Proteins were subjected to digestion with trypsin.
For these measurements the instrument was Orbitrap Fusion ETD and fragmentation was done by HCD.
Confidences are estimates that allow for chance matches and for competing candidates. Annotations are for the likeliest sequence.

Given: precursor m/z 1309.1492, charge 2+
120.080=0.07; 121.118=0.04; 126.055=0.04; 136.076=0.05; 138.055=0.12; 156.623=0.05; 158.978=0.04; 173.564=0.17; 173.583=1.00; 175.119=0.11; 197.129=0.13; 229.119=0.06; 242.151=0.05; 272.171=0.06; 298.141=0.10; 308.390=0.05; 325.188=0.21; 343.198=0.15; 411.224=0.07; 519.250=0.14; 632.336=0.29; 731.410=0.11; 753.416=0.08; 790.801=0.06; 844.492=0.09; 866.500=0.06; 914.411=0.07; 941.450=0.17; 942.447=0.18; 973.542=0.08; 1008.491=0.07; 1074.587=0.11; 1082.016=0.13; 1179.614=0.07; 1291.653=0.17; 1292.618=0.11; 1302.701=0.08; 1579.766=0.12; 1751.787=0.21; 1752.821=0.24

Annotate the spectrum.
175.119  y1
197.129  b2-18
242.151  int(AIG)
298.141  int(PEA)
325.188  b3-18
343.198  b3
411.224  int(LPEA)
519.250  y4
632.336  y5
731.410  y6
753.416  b7
844.492  y7
866.500  b8
973.542  y8
1074.587  y9
1579.766  y13
1751.787  y15

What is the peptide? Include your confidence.
LTQLPEAIGDC[Methylthio]ENLTELVLTENR (99%)

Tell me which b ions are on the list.
b3, b7 and b8.

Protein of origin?
Leucine-rich repeat-containing protein 1 (Lrrc1, Q80VQ1), residues 278 to 300.

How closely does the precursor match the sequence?
Error +2.4 ppm vs. calculated m/z 1309.1460.